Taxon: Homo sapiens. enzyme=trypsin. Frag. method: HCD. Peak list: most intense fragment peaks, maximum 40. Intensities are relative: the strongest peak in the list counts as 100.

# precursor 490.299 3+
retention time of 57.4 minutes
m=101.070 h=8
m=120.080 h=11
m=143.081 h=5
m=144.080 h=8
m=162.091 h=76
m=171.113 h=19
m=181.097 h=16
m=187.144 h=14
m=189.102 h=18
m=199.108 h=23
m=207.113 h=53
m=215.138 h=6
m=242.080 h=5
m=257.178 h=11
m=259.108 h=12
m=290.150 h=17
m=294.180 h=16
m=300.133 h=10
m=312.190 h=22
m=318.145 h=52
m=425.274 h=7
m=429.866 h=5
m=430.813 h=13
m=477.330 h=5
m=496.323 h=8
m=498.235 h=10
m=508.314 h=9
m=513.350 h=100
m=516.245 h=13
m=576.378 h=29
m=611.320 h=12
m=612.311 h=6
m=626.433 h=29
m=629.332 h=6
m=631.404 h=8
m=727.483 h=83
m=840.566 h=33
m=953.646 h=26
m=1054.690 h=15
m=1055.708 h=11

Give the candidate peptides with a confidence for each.
[Acetyl]-FQPTLLTLPRIK, probability 0.99

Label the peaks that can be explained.
y_4+ = 513.350; y_4++ = 257.178; y_5+ = 626.433; y_6+ = 727.483; y_7+ = 840.566; y_8+ = 953.646; y_8++ = 477.330; y_9+ = 1054.690; y_10++ = 576.378; b_2+ = 318.145; b_4+ = 516.245; b_5+ = 629.332; y_4-NH3+ = 496.323; y_11-H2O++ = 631.404; b_2-H2O+ = 300.133; b_4-H2O+ = 498.235; b_5-H2O+ = 611.320; a_1+ = 162.091; a_2+ = 290.150; internal PT-CO = 171.113; internal PT-H2O = 181.097; internal TL-CO = 187.144; internal PT = 199.108; internal TL = 215.138; internal PTL-H2O = 294.180; internal PTL = 312.190; internal PTLL = 425.274; imm Q = 101.070; imm F = 120.080